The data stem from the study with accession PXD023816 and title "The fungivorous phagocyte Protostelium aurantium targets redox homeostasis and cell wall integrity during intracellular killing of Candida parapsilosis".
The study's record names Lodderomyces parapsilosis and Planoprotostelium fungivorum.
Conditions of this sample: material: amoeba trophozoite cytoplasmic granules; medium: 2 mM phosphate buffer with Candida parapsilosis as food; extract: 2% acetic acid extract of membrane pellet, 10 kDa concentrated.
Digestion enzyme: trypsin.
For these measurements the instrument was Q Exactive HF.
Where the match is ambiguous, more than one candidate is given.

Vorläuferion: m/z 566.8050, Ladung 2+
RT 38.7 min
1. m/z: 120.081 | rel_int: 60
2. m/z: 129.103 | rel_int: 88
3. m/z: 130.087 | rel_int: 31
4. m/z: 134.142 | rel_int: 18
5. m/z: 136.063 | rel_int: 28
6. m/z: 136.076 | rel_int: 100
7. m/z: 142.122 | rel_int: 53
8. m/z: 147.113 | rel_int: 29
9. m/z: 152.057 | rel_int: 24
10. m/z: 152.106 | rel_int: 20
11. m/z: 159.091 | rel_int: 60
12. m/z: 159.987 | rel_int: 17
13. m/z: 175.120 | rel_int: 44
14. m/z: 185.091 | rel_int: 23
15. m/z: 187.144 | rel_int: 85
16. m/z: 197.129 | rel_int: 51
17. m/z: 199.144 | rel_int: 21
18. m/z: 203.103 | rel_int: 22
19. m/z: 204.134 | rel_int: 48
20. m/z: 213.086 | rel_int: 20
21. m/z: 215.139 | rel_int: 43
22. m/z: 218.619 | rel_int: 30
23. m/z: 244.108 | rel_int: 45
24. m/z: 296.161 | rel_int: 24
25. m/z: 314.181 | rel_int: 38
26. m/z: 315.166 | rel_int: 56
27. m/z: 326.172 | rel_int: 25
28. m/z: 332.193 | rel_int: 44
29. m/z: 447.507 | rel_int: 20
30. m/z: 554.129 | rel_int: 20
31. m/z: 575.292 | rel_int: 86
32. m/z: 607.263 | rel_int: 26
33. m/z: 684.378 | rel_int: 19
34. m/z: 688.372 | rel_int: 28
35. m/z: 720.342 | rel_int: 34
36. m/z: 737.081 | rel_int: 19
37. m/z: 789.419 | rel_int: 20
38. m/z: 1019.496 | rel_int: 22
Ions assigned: y1 +K at 147.113, y2 +G at 204.134, y3 +Q at 332.193, y5 +GW at 575.292, y6 +L at 688.372, y7 +T at 789.419, y9 +TE at 1019.496, b2 +IT at 215.139, y1-18 at 129.103, y1-17 at 130.087, y3-18 at 314.181, y3-17 at 315.166, b2-18 at 197.129, b3-18 at 326.172, a2 at 187.144, GW internal at 244.108, imm W at 159.091
Match: ITETLGWQGK - 0.99
Mods: none
Error: +2.7 ppm
Bonds covered: 8 of 9
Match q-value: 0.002
Protein: Glucose-methanol-choline oxidoreductase N-terminal domain-containing protein (PROFUN_10592, A0A2P6ND13)
Position in protein: 99-108
Measured neutral mass: 1131.595 Da